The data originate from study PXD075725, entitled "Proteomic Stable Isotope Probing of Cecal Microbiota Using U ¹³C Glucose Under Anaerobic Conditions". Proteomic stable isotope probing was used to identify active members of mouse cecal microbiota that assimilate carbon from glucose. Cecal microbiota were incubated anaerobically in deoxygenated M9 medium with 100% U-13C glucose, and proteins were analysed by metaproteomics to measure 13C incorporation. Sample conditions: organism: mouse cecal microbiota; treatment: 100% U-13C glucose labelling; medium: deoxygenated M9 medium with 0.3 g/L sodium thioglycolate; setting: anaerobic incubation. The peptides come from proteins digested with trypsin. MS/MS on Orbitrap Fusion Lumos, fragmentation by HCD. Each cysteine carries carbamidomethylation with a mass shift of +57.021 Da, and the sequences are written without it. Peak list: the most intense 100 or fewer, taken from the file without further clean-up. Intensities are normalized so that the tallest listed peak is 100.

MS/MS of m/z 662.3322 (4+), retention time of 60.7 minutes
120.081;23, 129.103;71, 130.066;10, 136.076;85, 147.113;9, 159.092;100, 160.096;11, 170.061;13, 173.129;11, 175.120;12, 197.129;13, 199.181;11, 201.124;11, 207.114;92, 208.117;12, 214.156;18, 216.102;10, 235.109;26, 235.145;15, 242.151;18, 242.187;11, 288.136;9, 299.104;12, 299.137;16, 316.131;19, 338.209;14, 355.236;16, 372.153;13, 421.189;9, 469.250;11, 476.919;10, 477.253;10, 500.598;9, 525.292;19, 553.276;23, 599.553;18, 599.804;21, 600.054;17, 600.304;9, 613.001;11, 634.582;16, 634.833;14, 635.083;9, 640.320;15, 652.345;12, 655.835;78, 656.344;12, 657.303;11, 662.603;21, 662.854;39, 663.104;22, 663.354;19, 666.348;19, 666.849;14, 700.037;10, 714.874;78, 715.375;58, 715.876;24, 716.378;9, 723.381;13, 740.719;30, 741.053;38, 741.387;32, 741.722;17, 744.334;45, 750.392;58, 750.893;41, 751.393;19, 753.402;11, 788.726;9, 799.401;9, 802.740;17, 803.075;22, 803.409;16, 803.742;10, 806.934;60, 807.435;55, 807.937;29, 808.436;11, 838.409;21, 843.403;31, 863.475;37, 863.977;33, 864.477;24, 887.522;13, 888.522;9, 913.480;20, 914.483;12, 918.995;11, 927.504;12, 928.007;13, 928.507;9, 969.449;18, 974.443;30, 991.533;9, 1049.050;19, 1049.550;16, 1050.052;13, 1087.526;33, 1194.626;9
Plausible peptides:
- AYWEDGAQIIAPHDVNIIDHVNR [0.99]
Elemental formula: C118H176N34O36 | Monoisotopic mass: 2645.2986 Da | Explained intensity: 53% | Bonds covered: 15 of 22 | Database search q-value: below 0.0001 | Residues the ladder does not order: A1-Y2, G6-A7, D14-I17, H20-N22
Identified fragments:
- imm. Y, 136.076
- imm. W, 159.092
- imm. W isotope, 160.096
- y1, 175.120
- a2, 207.114
- a2 isotope, 208.117
- int(QI-CO), 214.156
- b2, 235.109
- int(QI), 242.151
- int(WE-CO), 288.136
- int(WE), 316.131
- int(QII), 355.236
- int(DGAQ), 372.153
- b3, 421.189
- y12+++, 476.919
- y12+++ isotope, 477.253
- y13+++, 500.598
- y4, 525.292
- y5, 640.320
- y11++, 666.348
- y11++ isotope, 666.849
- y12++, 714.874
- y12++ isotope, 715.375
- y12++ 2nd isotope, 715.876
- y12++ 3rd isotope, 716.378
- y13++, 750.392
- y13++ isotope, 750.893
- y13++ 2nd isotope, 751.393
- y6, 753.402
- y14++, 806.934
- y14++ isotope, 807.435
- y14++ 2nd isotope, 807.937
- y14++ 3rd isotope, 808.436
- y15++, 863.475
- y15++ isotope, 863.977
- y15++ 2nd isotope, 864.477
- y16-NH3++, 918.995
- y16++, 927.504
- y16++ isotope, 928.007
- y16++ 2nd isotope, 928.507
- y18++, 991.533
- y19++, 1049.050
- y19++ isotope, 1049.550
- y19++ 2nd isotope, 1050.052
- y10, 1194.626